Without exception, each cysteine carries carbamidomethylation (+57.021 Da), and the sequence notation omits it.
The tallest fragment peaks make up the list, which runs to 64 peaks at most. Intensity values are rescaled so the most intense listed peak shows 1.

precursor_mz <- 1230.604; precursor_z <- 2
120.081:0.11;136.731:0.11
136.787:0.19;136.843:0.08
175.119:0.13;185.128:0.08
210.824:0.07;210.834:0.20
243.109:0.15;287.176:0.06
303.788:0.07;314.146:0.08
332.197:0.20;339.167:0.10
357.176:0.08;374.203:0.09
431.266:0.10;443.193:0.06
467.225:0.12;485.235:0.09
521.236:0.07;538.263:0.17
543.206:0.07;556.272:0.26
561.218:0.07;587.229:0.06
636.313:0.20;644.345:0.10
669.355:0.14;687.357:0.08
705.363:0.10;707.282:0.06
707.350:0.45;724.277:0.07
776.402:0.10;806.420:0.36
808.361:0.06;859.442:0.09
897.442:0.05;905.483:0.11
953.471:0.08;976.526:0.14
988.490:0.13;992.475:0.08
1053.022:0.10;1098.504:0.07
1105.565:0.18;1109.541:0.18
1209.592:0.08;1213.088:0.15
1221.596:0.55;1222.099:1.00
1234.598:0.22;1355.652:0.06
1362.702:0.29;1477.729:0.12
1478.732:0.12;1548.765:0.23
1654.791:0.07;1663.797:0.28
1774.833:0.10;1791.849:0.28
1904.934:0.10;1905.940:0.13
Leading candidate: ELNQALQDADKEEAVVASCTLR
Chance of being right: 99%
Other candidates: none close
Mods: only the fixed ones | Monoisotopic mass: 2459.1962 Da | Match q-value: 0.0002 | Neutral mass: 2459.193 Da
Annotated peaks: 175.119 y1; 185.128 internal AL; 243.109 internal NQ; 314.146 internal NQA; 339.167 b3-H2O; 357.176 b3; 467.225 b4-H2O; 485.235 b4; 538.263 b5-H2O; 556.272 b5; 636.313 y5; 669.355 b6; 707.350 y6; 806.420 y7; 905.483 y8; 976.526 y9; 988.490 y18++; 1098.504 b10; 1105.565 y10; 1109.541 y20++; 1221.596 precursor-H2O++; 1222.099 precursor-NH3++; 1234.598 y11; 1355.652 b12; 1362.702 y12; 1477.729 y13; 1478.732 y13 isotope; 1548.765 y14; 1654.791 b15; 1663.797 y15; 1774.833 y16-NH3; 1791.849 y16; 1904.934 y17; 1905.940 y17 isotope

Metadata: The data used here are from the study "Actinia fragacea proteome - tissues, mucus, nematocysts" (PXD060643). The origin of the sample is Actinia fragacea. The sample: extract: SDT buffer protein extract, trypsin digest. The digesting enzyme was trypsin. Instrument: Q Exactive HF, HCD.